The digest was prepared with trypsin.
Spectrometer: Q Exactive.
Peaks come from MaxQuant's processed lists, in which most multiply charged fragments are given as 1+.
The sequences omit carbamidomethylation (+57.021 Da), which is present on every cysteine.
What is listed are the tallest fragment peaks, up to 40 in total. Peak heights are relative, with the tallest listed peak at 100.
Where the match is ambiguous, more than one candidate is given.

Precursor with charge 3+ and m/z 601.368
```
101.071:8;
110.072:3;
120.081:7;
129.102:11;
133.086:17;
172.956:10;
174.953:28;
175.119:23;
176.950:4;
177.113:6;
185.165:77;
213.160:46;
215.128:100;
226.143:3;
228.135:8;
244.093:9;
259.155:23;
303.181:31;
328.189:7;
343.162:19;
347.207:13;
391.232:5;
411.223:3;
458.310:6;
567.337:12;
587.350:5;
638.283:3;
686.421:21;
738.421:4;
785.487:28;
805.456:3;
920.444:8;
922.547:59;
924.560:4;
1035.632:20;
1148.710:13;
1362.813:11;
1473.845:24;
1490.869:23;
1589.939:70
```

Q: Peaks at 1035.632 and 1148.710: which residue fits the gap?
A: With a residue mass of 113.084, leucine or isoleucine (L/I) matches the gap of 113.078.

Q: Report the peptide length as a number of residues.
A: The peptide is 16 residues long.

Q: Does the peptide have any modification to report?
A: The answer is no.

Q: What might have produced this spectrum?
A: {"VIVQDVLLHVVEVALR": 0.99}

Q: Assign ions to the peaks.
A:
* 185.165 = a2
* 1589.939 = y14
* 922.547 = y8
* 213.160 = b2
* 785.487 = y7
* 1473.845 = y13-NH3
* 175.119 = y1
* 1490.869 = y13
* 686.421 = y6
* 1035.632 = y9
* 343.162 = int VQD
* 1148.710 = y10
* 1362.813 = y12
* 244.093 = int QD
* 228.135 = int VQ
* 101.071 = Imm-Q
* 328.189 = int DVL
* 458.310 = y4
* 587.350 = y5
* 110.072 = Imm-H